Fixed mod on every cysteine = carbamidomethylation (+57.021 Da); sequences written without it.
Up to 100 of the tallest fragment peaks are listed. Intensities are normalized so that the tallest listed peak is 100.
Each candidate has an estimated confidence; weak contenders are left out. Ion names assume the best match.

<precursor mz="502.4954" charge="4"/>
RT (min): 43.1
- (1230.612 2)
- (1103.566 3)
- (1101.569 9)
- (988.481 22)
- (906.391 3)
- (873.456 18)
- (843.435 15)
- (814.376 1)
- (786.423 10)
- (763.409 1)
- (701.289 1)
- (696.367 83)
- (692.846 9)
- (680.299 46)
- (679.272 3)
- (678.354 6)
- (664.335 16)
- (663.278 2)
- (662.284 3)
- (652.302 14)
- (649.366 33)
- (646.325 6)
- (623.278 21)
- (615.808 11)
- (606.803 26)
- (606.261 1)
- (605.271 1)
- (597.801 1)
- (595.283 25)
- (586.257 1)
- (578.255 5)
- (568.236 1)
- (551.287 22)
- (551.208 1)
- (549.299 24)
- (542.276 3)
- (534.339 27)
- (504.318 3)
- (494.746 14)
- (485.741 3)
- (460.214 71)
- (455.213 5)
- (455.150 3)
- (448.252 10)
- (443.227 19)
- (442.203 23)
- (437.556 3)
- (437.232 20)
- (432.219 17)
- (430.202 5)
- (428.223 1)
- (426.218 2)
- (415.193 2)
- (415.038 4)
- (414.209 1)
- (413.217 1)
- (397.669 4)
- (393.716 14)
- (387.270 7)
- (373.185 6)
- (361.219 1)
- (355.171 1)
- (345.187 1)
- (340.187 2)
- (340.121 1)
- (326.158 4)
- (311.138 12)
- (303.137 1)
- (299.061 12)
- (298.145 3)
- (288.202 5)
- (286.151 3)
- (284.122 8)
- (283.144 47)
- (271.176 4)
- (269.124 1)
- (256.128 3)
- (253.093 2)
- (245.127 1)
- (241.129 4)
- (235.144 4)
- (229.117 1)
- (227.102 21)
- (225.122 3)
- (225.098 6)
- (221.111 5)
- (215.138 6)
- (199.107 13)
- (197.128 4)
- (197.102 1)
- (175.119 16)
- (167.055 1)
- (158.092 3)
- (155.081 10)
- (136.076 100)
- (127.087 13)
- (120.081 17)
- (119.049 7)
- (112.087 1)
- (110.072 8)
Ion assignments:
- 175.119: y1 +R
- 288.202: y2 +L
- 387.270: y3 +V
- 534.339: y4 +F
- 649.366: y5 +D
- 786.423: y6 +H
- 393.716: y6^2+
- 873.456: y7 +S
- 437.232: y7^2+
- 988.481: y8 +D
- 494.746: y8^2+
- 1101.569: y9 +I
- 551.287: y9^2+
- 1230.612: y10 +E
- 615.808: y10^2+
- 664.335: y11^2+ +P
- 443.227: y11^3+
- 692.846: y12^2+ +G
- 286.151: b2 +RE
- 373.185: b3 +S
- 460.214: b4 +S
- 623.278: b5 +Y
- 680.299: b6 +G
- 906.391: b8 +PE
- 158.092: y1-NH3
- 271.176: y2-NH3
- 428.223: y7-H2O^2+
- 485.741: y8-H2O^2+
- 606.803: y10-H2O^2+
- 269.124: b2-NH3
- 355.171: b3-H2O
- 442.203: b4-H2O
- 605.271: b5-H2O
- 303.137: b5-H2O^2+
- 662.284: b6-H2O
- 663.278: b6-NH3
- 345.187: a3
- 432.219: a4
- 595.283: a5
- 652.302: a6
- 127.087: GP-CO internal
- 155.081: GP internal
- 197.102: SH-CO internal
- 199.107: PE-CO internal
- 225.098: SH internal
- 227.102: PE internal
- 229.117: ID internal
- 253.093: HD internal
- 284.122: GPE internal
- 340.187: PEI internal
- 455.150: DSHD internal
- 455.213: PEID internal
- 110.072: Imm-H
- 112.087: Imm-R-NH3
- 120.081: Imm-F
- 136.076: Imm-Y
Likeliest peptide: RESSYGPEIDSHDFVLR (99%)
Formula: C87H131N25O30; Calculated monoisotopic mass: 2005.9494 Da; Error: +1.6 ppm; Matched intensity: 71%; Bond coverage: 15 of 16; Measured neutral mass: 2005.952 Da; Order not shown by the fragments: R1-E2

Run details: The sample is from Homo sapiens. Frag. method: HCD.